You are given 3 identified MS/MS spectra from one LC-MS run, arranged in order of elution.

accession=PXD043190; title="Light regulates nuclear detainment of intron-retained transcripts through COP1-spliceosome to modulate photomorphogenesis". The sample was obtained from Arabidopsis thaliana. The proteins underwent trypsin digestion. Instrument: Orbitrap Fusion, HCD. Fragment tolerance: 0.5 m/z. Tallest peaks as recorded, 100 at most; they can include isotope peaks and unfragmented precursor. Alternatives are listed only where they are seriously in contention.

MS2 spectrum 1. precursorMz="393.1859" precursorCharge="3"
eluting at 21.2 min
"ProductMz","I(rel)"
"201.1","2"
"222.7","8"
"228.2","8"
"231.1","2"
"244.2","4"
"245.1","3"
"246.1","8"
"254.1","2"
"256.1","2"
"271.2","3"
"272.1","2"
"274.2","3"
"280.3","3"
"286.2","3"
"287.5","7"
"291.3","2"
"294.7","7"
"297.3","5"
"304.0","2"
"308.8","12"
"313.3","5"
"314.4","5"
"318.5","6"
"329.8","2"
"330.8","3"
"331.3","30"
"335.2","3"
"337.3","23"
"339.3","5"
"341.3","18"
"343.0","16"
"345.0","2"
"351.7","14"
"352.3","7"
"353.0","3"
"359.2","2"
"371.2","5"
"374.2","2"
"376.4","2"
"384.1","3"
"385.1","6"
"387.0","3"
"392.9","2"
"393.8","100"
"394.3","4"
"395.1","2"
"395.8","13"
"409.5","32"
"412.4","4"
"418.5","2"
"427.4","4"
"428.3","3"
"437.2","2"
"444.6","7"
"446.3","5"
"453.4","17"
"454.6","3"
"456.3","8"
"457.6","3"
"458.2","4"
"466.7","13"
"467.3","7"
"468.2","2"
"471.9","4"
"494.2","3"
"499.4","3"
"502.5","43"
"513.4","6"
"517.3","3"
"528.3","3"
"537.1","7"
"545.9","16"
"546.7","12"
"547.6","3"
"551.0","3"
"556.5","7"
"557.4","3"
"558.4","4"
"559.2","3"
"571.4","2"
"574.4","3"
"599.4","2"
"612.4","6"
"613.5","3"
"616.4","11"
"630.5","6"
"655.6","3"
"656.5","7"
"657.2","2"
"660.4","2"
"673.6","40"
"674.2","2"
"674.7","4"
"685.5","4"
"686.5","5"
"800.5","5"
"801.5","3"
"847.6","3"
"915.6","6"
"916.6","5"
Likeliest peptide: SSADDEELRR
Certainty: firm, 99%
Formula: C45H76N16O21
Theoretical neutral mass: 1176.5371 Da
Annotated peaks: 331.3 y2; 222.7 y3^2; 351.7 y5^2; 409.5 y6^2; 466.7 y7^2; 545.9 y9^2; 246.1 b3; 228.2 b3-18; 343.0 y5-18^2 or b4-18; 502.5 y8^2 or b9^2

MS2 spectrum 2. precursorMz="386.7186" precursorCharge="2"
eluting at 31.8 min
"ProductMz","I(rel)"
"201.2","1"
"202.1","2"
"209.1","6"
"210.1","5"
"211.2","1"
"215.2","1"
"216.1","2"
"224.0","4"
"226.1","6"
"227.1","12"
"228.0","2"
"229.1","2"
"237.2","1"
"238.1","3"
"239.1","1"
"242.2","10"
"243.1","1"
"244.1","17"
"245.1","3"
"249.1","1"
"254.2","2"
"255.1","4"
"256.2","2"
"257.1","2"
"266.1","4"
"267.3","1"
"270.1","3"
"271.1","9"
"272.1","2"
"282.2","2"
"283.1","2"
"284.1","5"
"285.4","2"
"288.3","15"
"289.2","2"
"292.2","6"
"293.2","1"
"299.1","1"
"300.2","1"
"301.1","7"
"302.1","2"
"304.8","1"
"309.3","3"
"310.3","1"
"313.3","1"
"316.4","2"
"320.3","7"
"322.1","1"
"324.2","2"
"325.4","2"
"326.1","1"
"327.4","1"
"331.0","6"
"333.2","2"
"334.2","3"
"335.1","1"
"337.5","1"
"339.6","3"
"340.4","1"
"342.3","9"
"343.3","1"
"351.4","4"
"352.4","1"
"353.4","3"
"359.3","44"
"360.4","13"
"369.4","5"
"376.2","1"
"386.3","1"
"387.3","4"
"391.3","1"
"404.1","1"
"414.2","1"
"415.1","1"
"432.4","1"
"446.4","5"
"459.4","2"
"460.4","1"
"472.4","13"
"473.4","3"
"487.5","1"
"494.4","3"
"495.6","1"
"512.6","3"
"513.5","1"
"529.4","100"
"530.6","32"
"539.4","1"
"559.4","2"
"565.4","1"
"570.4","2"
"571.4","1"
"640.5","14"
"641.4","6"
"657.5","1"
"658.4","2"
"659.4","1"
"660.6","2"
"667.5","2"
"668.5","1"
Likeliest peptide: DSRIGPK
Certainty: good, 85%
Formula: C32H57N11O11
Theoretical neutral mass: 771.4239 Da
Annotated peaks: 244.1 y2; 359.3 b3; 472.4 b4; 529.4 b5; 640.5 y6-17; 342.3 b3-17; 360.4 b3+i; 473.4 b4+i; 530.6 b5+i; 641.4 y6-17+i

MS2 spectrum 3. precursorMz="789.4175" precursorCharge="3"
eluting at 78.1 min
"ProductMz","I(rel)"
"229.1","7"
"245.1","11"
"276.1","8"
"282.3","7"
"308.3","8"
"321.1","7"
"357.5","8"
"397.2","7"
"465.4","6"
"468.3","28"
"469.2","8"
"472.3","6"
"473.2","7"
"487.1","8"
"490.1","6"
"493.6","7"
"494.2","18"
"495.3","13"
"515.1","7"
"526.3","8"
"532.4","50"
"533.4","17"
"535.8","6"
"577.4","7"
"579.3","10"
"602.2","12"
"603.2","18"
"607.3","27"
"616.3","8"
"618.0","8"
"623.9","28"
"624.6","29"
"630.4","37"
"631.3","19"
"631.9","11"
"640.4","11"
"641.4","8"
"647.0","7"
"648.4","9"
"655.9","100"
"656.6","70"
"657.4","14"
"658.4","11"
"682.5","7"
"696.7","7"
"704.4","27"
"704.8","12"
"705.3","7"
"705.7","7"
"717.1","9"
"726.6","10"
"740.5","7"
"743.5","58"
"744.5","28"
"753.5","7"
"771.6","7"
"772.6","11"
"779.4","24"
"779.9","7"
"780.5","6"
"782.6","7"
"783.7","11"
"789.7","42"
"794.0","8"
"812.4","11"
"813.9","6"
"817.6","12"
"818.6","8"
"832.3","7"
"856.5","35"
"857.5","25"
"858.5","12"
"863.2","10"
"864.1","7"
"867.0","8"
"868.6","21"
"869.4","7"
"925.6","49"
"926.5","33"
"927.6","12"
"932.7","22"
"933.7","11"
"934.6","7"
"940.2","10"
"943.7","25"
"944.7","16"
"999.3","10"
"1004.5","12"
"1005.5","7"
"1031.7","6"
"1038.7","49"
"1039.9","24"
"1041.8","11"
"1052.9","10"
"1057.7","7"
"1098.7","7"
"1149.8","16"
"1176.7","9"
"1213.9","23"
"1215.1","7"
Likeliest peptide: DYTHLLISIPPLADIGDPM[Oxidation]LR
Certainty: firm, 99%
Formula: C107H172N26O32S
Theoretical neutral mass: 2365.2352 Da
Annotated peaks: 532.4 y4; 704.4 y6; 817.6 y7; 932.7 y8; 1213.9 y11; 607.3 y11^2; 655.9 y12^2; 812.4 y15^2; 925.6 y17^2; 630.4 b5; 743.5 b6; 856.5 b7; 943.7 b8; 472.3 b8^2; 577.4 b10^2; 682.5 b12^2; 832.3 b15^2; 1038.7 b9-18; 783.7 precursor-18^3; 533.4 y4+i; 631.3 b5+i; 744.5 b6+i; 818.6 y7+i; 933.7 y8+i; 944.7 b8+i; 1039.9 b9-18+i